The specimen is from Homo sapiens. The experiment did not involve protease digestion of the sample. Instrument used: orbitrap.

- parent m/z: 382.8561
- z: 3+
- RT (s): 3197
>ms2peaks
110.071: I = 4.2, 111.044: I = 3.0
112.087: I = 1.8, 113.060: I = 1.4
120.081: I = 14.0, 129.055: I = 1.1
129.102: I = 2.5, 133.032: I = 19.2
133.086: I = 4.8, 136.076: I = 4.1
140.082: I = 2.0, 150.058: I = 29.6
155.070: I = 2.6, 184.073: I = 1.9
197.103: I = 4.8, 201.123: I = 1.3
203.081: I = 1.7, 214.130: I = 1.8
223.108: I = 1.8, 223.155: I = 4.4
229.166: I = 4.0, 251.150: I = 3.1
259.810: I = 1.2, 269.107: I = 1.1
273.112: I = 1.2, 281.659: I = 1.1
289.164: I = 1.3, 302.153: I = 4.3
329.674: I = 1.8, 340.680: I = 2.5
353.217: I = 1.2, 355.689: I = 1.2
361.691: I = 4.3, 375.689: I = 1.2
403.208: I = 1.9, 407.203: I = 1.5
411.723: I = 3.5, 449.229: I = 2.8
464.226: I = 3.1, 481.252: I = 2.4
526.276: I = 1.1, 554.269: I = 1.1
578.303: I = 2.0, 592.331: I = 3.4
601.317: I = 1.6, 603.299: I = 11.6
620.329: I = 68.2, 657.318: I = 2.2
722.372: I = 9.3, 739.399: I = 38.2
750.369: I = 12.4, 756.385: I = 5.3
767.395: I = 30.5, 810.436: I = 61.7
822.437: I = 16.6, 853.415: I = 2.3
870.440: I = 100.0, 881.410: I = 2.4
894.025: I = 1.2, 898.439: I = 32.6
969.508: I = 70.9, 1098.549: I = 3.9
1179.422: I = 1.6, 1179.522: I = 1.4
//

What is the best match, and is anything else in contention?
  GRSYRFMVM: 0.99

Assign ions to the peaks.
- y1, 150.058
- b2, 214.130
- b4, 464.226
- b5, 620.329
- b6, 767.395
- b7, 898.439
- b2-NH3, 197.103
- b5-NH3, 603.299
- b5-NH3++, 302.153
- b6-NH3, 750.369
- b6-NH3++, 375.689
- b7-NH3, 881.410
- a5, 592.331
- a6, 739.399
- a7, 870.440
- internal-RSY, 407.203
- internal-SYRF, 554.269
- imm(R-NH3), 112.087
- imm(F), 120.081
- imm(Y), 136.076

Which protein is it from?
Serine/threonine-protein kinase VRK2 (VRK2, Q86Y07), residues 113 to 121.

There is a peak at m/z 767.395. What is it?
Ion: b6. m/z: 767.395. Corresponds to the first 6 residues (GRSYRF), charge 1+.

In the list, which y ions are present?
y1.

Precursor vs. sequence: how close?
The error is -0.8 ppm, given a calculated m/z of 382.8564.